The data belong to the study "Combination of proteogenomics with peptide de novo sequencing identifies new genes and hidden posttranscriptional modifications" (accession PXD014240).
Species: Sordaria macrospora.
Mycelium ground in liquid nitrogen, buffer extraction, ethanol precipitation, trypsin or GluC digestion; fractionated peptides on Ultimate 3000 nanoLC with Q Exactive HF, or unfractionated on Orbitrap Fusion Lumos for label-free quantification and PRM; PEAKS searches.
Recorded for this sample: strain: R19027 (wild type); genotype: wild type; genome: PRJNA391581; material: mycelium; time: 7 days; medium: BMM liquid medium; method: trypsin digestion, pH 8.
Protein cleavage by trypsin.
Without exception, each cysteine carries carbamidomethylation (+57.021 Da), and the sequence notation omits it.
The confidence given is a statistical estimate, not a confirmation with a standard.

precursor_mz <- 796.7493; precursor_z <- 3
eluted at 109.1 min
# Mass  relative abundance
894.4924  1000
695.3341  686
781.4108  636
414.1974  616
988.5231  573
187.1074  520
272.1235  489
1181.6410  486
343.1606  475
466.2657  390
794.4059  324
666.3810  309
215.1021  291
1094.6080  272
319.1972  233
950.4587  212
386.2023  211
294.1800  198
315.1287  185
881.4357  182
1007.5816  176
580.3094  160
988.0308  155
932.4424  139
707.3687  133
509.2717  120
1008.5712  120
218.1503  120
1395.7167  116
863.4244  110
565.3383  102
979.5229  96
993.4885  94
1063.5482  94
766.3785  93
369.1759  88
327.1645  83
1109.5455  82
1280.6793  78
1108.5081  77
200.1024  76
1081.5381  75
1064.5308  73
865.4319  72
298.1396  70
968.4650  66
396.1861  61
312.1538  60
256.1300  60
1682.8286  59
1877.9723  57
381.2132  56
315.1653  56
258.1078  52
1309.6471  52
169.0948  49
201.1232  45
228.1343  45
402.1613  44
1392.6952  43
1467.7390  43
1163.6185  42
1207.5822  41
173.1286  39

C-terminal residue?
Lysine, i.e. K.

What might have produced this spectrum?
DVGAAPPVSQADVSSILDTVFTAK
Estimated probability: 99%

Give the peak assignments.
y8 894.49, y7 781.41, b5 414.20, a2 187.11, b3 272.12, y11 1181.64, b4 343.16, y4 466.27, b9 794.41, y6 666.38, b2 215.10, y10 1094.61, y3 319.20, a5 386.20, PPV internal 294.18, QAD internal 315.13, y9 1007.58, PPVSQA internal 580.31, y19^2+ 988.03, b8 707.37, PPVSQ internal 509.27, y2 218.15, y13 1395.72, y5 565.34, y19-NH3^2+ 979.52, b11 993.49, b12 1108.51, QA internal 200.10, b5-H2O 396.19, y18 1877.97, PPVS internal 381.21, a4 315.17, y2-NH3 201.12, VGA internal 228.13, SQAD internal 402.16, y11-H2O 1163.62, b13 1207.58

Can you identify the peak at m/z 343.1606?
m/z 343.1606 is assigned as b4, that is, the first 4 residues (DVGA), charge 1+.

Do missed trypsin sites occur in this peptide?
Zero missed sites.

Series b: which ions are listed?
b2, b3, b4, b5, b8, b9, b11, b12 and b13.

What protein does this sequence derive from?
ABC transporter domain-containing protein (SMACR_09589, A0A8S8ZD37), residues 9 to 32.